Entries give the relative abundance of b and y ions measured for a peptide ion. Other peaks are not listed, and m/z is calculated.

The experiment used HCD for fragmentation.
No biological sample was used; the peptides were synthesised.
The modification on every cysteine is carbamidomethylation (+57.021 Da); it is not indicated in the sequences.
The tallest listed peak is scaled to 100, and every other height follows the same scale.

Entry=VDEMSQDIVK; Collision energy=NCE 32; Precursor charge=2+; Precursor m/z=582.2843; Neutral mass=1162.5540
147.113 <22> [y1+]
215.103 <86> [b2+]
246.181 <18> [y2+]
344.145 <45> [b3+]
345.195 <5> [y6++]
359.265 <13> [y3+]
474.292 <24> [y4+]
602.351 <17> [y5+]
689.383 <100> [y6+]
820.423 <64> [y7+]
949.466 <74> [y8+]
1064.493 <85> [y9+]

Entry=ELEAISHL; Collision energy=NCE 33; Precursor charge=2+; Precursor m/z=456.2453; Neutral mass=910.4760
132.102 <32> [y1+]
243.134 <21> [b2+]
269.161 <63> [y2+]
356.193 <100> [y3+]
469.277 <28> [y4+]
540.314 <42> [y5+]
669.357 <33> [y6+]

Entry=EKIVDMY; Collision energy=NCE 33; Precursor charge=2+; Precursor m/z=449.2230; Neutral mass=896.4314
182.081 <100> [y1+]
258.145 <13> [b2+]
313.122 <7> [y2+]
371.229 <16> [b3+]
470.297 <7> [b4+]
585.324 <17> [b5+]
716.365 <4> [b6+]

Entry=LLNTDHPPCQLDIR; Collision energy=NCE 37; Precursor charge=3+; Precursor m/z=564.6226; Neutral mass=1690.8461
175.119 <14> [y1+]
227.175 <12> [b2+]
288.203 <100> [y2+]
403.230 <3> [y3+]
451.232 <6> [y7++]
499.758 <34> [y8++]
516.314 <2> [y4+]
568.287 <5> [y9++]
625.801 <1> [y10++]
644.373 <3> [y5+]
676.325 <3> [y11++]
733.346 <11> [y12++]
789.888 <5> [y13++]
804.403 <5> [y6+]
901.456 <27> [y7+]
998.509 <83> [y8+]
1135.568 <4> [y9+]
1250.595 <1> [y10+]

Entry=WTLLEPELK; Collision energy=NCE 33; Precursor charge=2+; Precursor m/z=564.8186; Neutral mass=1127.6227
147.113 <9> [y1+]
260.197 <27> [y2+]
288.134 <18> [b2+]
389.239 <3> [y3+]
401.218 <2> [b3+]
486.292 <100> [y4+]
615.335 <17> [y5+]
728.419 <28> [y6+]
841.503 <40> [y7+]
942.551 <24> [y8+]

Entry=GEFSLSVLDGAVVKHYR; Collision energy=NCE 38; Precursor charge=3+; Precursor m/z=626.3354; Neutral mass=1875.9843
175.119 <53> [y1+]
187.071 <52> [b2+]
334.140 <7> [b3+]
338.182 <27> [y2+]
421.172 <7> [b4+]
436.759 <5> [y7++]
465.269 <37> [y8++]
475.241 <50> [y3+]
522.783 <21> [y9++]
579.325 <34> [y10++]
603.336 <66> [y4+]
628.859 <16> [y11++]
672.375 <37> [y12++]
702.405 <76> [y5+]
772.433 <6> [y14++]
801.473 <53> [y6+]
872.510 <18> [y7+]
929.532 <97> [y8+]
948.467 <5> [b9+]
1044.558 <100> [y9+]
1157.643 <70> [y10+]
1343.743 <6> [y12+]